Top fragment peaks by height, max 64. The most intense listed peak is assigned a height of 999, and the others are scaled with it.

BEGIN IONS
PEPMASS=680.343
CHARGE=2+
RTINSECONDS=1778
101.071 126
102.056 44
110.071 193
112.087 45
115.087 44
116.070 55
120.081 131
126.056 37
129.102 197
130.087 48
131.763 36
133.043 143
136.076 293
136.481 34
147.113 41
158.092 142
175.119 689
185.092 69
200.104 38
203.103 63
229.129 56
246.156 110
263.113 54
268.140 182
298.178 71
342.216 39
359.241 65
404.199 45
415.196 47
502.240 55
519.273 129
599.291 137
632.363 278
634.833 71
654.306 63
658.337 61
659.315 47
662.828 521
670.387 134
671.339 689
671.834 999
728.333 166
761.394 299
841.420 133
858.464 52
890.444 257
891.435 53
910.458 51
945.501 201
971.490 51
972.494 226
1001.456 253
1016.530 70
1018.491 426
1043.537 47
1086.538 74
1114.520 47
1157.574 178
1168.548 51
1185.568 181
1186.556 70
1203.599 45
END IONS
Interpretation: (+57.02)-QRQEELC(+57.02)LAR (prob. 70%)
Neutral mass: 1358.671 Da
Ion assignments:
mz,ion
101.071,immonium Q
102.056,immonium E
112.087,immonium R-NH3
133.043,immonium C(cam)
158.092,a1+
175.119,y1+
229.129,y2-NH3+
246.156,y2+
342.216,y3-NH3+
359.241,y3+
502.240,y4-NH3+
519.273,y4+
599.291,b4+
632.363,y5+
671.339,prec-H2O++
671.834,prec-NH3++
728.333,b5+
761.394,y6+
841.420,b6+
890.444,y7+
1001.456,b7+
1018.491,y8+
1086.538,a8+
1114.520,b8+
1157.574,y9-NH3+
1168.548,b9-NH3+
1185.568,b9+

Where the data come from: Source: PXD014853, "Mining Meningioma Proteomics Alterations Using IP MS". Sample source (organism): Homo sapiens. The sample: material: brain tumor tissue lysate; treatment: immunoprecipitation with anti-ANXA2 antibody; extract: ANXA2 immunoprecipitate, SDS-PAGE separated. The proteins underwent trypsin digestion. Tandem mass spectra were obtained on Q Exactive by means of HCD fragmentation.